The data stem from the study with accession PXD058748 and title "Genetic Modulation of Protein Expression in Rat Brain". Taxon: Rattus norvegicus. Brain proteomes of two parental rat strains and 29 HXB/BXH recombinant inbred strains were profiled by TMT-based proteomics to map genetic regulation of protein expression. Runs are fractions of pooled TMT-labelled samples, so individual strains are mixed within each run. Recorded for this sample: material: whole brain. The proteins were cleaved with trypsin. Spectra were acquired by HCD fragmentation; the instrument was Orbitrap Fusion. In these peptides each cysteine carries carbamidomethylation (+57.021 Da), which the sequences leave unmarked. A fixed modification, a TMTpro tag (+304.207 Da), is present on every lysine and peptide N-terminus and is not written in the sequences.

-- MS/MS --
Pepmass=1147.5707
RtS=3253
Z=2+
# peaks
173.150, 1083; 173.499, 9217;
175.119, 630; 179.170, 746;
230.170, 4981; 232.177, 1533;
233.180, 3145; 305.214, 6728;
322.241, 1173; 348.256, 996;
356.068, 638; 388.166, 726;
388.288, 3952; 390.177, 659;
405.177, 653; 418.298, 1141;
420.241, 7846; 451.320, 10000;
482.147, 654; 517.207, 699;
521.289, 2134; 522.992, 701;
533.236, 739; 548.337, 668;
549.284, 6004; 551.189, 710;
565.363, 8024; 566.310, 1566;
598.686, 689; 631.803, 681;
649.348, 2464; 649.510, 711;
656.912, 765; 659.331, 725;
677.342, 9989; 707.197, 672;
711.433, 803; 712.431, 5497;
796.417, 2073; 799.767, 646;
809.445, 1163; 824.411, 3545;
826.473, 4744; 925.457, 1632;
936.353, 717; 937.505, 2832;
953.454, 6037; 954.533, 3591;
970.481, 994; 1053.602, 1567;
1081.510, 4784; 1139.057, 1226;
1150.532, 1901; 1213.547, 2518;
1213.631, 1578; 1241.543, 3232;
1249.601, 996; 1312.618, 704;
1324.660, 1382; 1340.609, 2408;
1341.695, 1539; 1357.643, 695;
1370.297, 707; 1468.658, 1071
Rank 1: DEQFEQCVQNFNK
ID confidence: 99%
Modified residues: only the fixed ones | Chemical formula: C87[13C]14H154N22[15N]4O32S | Mass error: -1.1 ppm | Matched intensity: 72% | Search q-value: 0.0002 | From protein: Myc box-dependent-interacting protein 1 (Bin1, O08839) | Position in protein: 41-53 | Precursor neutral mass: 2293.127 Da | Stretches of unproven order: none
Marked peaks:
m/z 451.320: y1
m/z 677.342: b3
m/z 565.363: y2
m/z 420.241: b1
m/z 305.214: cleaved tag
m/z 953.454: b5
m/z 549.284: b2
m/z 712.431: y3
m/z 1081.510: b6
m/z 826.473: y4
m/z 954.533: y5
m/z 824.411: b4
m/z 1241.543: b7
m/z 937.505: y5-NH3
m/z 1213.547: a7
m/z 649.348: a3
m/z 1340.609: b8
m/z 521.289: a2
m/z 796.417: a4
m/z 925.457: a5
m/z 1213.631: y7
m/z 1053.602: y6
m/z 1341.695: y8
m/z 1324.660: y8-NH3
m/z 1139.057: parent-NH3^2+
m/z 809.445: y4-NH3
m/z 1468.658: b9
m/z 533.236: int QFEQ
m/z 388.166: int QCV
m/z 659.331: b3-H2O
m/z 1312.618: a8
m/z 517.207: int EQCV
m/z 548.337: y2-NH3
m/z 390.177: int QNF
m/z 405.177: int EQF